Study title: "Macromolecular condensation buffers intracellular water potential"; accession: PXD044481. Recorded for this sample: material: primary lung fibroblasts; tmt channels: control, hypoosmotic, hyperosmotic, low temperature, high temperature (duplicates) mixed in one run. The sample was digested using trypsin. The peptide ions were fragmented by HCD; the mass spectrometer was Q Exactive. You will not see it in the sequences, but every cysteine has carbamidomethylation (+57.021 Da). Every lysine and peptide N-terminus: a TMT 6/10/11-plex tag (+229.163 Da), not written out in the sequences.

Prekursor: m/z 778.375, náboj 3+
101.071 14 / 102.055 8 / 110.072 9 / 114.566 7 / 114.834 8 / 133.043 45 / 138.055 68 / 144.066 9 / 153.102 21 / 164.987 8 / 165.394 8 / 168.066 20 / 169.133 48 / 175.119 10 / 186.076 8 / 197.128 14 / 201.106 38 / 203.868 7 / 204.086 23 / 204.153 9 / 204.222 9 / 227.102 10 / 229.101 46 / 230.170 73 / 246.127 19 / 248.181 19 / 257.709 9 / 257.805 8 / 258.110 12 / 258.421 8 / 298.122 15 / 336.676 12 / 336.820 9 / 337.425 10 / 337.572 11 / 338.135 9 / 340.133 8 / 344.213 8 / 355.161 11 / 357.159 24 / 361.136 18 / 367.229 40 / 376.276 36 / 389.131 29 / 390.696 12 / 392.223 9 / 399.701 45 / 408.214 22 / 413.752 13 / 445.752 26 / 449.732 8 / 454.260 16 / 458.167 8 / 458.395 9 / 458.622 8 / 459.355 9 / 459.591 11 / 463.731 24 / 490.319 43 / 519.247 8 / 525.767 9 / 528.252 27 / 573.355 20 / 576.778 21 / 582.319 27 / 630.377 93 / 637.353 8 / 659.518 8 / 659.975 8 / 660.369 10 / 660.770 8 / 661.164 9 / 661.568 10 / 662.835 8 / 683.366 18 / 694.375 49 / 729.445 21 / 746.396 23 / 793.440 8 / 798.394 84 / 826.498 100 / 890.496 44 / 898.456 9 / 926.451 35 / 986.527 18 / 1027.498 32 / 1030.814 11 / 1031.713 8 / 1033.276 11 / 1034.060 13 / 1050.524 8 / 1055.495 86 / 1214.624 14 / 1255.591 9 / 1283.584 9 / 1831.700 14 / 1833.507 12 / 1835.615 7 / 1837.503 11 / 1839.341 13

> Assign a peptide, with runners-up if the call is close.
HSQTDQEPMCPVGM(+15.99)NK
Match confidence: 0.99

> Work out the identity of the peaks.
826.498: y6-CH4SO
630.377: y4-CH4SO
1055.495: b7
798.394: b5
230.170: whole tag
694.375: y4
133.043: imm. C(cam)
399.701: b5^2+
890.496: y6
490.319: y2
367.229: b1
376.276: y1
926.451: b6
1027.498: a7
389.131: internal-PMC
582.319: b3
528.252: b7^2+
445.752: y6^2+
463.731: b6^2+
357.159: internal-CPV
729.445: y5-CH4SO
576.778: b8^2+
573.355: y3-CH4SO
683.366: b4
986.527: y7-CH4SO
454.260: b2
1214.624: y9-CH4SO
101.071: imm. Q
413.752: y6-CH4SO^2+
390.696: b5-H2O^2+
355.161: internal-QEP
110.072: imm. H
525.767: y7^2+
1283.584: b9
898.456: a6
1255.591: a9
637.353: y3
102.055: imm. E
1050.524: y7
519.247: b7-H2O^2+
793.440: y5

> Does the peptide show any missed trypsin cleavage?
Zero.

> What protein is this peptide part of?
Collagen alpha-2(IV) chain (Col4a2, P08122), residues 1490 to 1505.